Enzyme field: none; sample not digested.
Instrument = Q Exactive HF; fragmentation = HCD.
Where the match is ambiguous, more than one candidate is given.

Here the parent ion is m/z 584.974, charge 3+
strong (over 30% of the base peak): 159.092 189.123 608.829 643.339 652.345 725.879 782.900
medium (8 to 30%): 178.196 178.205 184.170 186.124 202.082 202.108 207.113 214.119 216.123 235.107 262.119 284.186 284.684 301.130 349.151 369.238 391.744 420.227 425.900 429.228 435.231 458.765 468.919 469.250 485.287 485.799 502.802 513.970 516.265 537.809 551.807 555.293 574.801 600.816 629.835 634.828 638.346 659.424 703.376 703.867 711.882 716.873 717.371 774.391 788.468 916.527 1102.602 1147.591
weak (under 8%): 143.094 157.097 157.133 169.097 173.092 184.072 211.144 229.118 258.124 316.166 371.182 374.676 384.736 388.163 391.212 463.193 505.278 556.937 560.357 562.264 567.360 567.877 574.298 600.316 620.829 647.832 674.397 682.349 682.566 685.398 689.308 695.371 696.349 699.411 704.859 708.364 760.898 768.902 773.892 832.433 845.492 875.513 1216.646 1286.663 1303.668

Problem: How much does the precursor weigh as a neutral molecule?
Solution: 1751.900 Da. Working: subtract the proton mass 1.00728 from the m/z, then multiply by 3.

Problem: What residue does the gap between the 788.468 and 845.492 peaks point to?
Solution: Observed difference: 57.024. Matching residue: glycine (G). Residue mass: 57.021.

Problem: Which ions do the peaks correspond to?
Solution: 189.123 (y2+), 157.097 (b2+), 560.357 (b5+), 659.424 (b6+), 788.468 (b7+), 845.492 (b8+), 916.527 (b9+), 458.765 (b9++), 1102.602 (b10+), 551.807 (b10++), 1216.646 (b11+), 608.829 (b11++), 652.345 (b12++), 725.879 (b13++), 782.900 (b14++), 832.433 (b15++), 600.316 (b11-NH3++), 1286.663 (b12-NH3+), 643.339 (b12-H2O++), 716.873 (b13-H2O++), 717.371 (b13-NH3++), 773.892 (b14-H2O++), 774.391 (b14-NH3++), 184.072 (int(NS-H2O)), 186.124 (int(NV-CO)), 202.082 (int(NS)), 207.113 (int(SF-CO)), 214.119 (int(NV)), 229.118 (int(VE)), 235.107 (int(SF)), 258.124 (int(AW)), 262.119 (int(FN)), 301.130 (int(WN)), 349.151 (int(NSF)), 388.163 (int(WNS)), 463.193 (int(NSFN)), 159.092 (W immonium), 600.816 (b11-NH3++ isotope)

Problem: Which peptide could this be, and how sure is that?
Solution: GVKKFVEGAWNSFNVA (very strong, 99%)

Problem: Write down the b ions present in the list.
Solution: b2, b5, b6, b7, b8, b9, b10, b11, b12, b13, b14 and b15.

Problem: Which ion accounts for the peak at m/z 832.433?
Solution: What appears at m/z 832.433 is b15++, namely the first 15 residues (GVKKFVEGAWNSFNV), charge 2+.

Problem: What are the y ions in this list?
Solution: y2.

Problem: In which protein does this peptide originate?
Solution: 23 kDa subunit of oxygen evolving system of photosystem II (LOC112288622, A0A2K1JUF3), residues 255 to 270.